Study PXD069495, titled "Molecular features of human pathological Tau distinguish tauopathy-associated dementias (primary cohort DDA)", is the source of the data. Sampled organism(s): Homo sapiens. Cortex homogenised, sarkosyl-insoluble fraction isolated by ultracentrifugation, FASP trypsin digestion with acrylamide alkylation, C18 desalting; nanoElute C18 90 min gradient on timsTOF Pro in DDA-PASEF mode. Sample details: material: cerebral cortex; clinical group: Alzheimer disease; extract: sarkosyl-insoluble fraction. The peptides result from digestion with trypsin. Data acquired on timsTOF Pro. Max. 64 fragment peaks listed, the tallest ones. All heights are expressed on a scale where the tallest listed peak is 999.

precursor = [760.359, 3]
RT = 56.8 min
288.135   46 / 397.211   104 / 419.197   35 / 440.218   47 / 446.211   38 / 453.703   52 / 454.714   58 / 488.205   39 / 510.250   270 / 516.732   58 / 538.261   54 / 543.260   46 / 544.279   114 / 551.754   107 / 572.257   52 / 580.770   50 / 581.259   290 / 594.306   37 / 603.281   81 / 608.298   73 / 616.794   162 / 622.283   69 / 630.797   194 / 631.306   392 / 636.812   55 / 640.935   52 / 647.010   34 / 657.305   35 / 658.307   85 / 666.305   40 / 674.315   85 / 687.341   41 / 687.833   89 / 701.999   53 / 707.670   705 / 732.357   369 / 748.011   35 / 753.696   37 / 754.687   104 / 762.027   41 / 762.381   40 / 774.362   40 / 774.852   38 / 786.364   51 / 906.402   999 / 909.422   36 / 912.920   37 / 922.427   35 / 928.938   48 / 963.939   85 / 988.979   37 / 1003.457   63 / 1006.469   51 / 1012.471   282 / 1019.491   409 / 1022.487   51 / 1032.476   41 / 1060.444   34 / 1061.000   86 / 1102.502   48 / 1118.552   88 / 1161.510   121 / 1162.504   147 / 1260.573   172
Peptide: TGPPSYAKDDEVIC(+71.04)TSFYSK
Estimated probability: 99%
Theoretical neutral mass: 2278.0464 Da | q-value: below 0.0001 | Protein match: Laminin subunit alpha-2 (LAMA2, P24043) | Stretches of unproven order: T1-G2, K8-D10, Y18-K20
Peak identities: y_3 at 397.211 | int PSYA at 419.197 | b_5 at 440.218 | y_7(2+) at 453.703 | y_8(2+) at 510.250 | b_10(2+) at 516.732 | y_4 at 544.279 | b_11-18(2+) at 572.257 | b_11(2+) at 581.259 | b_6 at 603.281 | b_12-17(2+) at 622.283 | b_12(2+) at 630.797 | y_5 at 631.306 | b_7 at 674.315 | b_13(2+) at 687.341 | y_18(3+) at 707.670 | y_6 at 732.357 | p-17(3+) at 754.687 | b_14(2+) at 774.362 | y_7 at 906.402 | y_16(2+) at 963.939 | y_17-18(2+) at 1003.457 | y_17(2+) at 1012.471 | y_8 at 1019.491 | b_10 at 1032.476 | y_18(2+) at 1061.000 | y_9 at 1118.552 | b_11 at 1161.510 | b_11 iso1 at 1162.504 | b_12 at 1260.573